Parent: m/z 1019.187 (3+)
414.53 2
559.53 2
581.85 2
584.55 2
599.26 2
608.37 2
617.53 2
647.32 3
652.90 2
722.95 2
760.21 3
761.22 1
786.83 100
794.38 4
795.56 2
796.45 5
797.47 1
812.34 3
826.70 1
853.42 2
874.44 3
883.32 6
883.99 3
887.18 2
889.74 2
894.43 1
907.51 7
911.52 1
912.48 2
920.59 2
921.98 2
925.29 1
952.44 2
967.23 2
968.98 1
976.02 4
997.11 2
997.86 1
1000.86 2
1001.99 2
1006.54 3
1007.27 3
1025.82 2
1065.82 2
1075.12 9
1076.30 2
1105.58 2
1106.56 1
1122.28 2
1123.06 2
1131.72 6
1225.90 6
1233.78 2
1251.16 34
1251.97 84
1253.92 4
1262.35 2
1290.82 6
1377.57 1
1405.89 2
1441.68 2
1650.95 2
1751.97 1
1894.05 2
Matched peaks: 647.32 y5, 794.38 y6, 1006.54 y8, 1290.82 y11, 796.45 b6, 652.90 b11^2+, 1405.89 b12, 883.32 b16^2+, 976.02 b18^2+, 1075.12 b20^2+, 1131.72 b21^2+, 1262.35 b23^2+, 874.44 b16-18^2+, 786.83 y22-18^3+ or y22-17^3+, 795.56 y6 iso1, 797.47 b6 iso1
Sequences that fit: {"(tmt)-LALGPDQHTAATGGMDGQVVLFNTEQR": "confident"}
Chemical formula: C128[13C]4H212N37[15N]O43S | Theoretical neutral mass: 3054.5396 Da | Bonds covered: 10 of 26 | Observed mass: 3054.539 Da | Stretches of unproven order: L1-D6, Q7-A11, G13-D16, G17-Q18, T24-R27

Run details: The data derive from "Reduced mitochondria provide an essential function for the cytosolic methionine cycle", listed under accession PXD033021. Species: Paratrimastix pyriformis. The sample: material: cells; tmt channels: differential centrifugation subcellular fractions (LOPIT). The protein sample was treated with trypsin for digestion. How were the spectra acquired? On Orbitrap Fusion, using CID. Fragment m/z values are accurate only to about 0.5.